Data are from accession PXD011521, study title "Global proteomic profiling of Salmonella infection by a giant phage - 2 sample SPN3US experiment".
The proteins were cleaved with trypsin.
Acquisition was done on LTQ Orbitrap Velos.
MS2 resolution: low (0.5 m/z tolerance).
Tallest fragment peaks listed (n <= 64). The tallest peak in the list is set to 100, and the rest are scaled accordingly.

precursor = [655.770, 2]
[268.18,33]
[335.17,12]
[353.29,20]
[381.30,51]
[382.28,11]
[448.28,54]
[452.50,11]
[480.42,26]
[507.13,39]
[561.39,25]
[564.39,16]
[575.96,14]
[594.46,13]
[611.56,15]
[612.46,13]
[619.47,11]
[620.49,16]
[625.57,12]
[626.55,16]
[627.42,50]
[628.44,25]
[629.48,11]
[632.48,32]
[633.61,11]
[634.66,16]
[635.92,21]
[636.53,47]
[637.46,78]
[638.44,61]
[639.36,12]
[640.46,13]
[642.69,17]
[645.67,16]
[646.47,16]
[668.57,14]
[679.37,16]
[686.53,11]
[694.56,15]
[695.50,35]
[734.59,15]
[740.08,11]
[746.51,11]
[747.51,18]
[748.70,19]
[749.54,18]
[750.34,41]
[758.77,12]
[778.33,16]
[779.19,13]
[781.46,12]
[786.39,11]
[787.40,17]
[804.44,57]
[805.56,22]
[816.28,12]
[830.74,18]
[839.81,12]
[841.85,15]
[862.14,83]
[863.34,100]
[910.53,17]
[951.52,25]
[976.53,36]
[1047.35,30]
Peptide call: C(+39.99)SEFGDAIIANM [70%]
Annotated peaks:
y3 335.17
y4 448.28
b4 507.13
y5 561.39
y6 632.48
y6 isotope 633.61
b6 679.37
y7 747.51
b7 750.34
y8-NH3 787.40
y8 804.44
y8 isotope 805.56
b8 863.34
y9 951.52
b9 976.53
b10 1047.35